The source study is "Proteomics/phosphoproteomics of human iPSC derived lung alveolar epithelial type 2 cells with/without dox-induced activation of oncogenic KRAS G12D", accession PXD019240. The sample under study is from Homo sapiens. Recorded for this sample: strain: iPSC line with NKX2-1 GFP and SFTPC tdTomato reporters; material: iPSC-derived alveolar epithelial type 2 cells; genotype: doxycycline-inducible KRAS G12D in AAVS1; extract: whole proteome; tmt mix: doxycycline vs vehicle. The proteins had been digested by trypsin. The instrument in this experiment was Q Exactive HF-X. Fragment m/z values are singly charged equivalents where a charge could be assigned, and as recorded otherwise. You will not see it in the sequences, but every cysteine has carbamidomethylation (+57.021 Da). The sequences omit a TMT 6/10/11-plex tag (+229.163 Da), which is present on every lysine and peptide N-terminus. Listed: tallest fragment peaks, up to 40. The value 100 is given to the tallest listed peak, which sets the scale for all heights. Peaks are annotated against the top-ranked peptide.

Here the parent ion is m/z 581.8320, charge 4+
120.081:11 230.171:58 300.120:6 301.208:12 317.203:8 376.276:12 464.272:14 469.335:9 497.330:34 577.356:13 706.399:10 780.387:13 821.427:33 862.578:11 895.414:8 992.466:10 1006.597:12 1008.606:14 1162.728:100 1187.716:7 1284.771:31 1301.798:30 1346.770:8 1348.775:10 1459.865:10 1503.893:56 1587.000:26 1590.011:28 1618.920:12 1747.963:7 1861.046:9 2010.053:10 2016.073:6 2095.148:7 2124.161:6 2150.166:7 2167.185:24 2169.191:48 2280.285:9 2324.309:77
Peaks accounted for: {"376.28": "y1", "862.58": "y3", "1301.80": "y7", "1503.89": "y9", "1618.92": "y10", "1747.96": "y11", "1861.05": "y12", "317.20": "b1", "464.27": "b2", "577.36": "b3", "706.40": "b4", "821.43": "b5", "1187.72": "y6-NH3", "1284.77": "y7-NH3", "2324.31": "precursor", "120.08": "F immonium", "230.17": "cleaved tag"}
Proposed peptide: SFLEDTTPARDEKK
Confidence: very strong, 99%
Share of listed intensity explained: 49%
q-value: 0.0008
Taxon: Homo sapiens
Measured neutral mass: 2323.299 Da
Order not shown by the fragments: P8-D11, E12-K13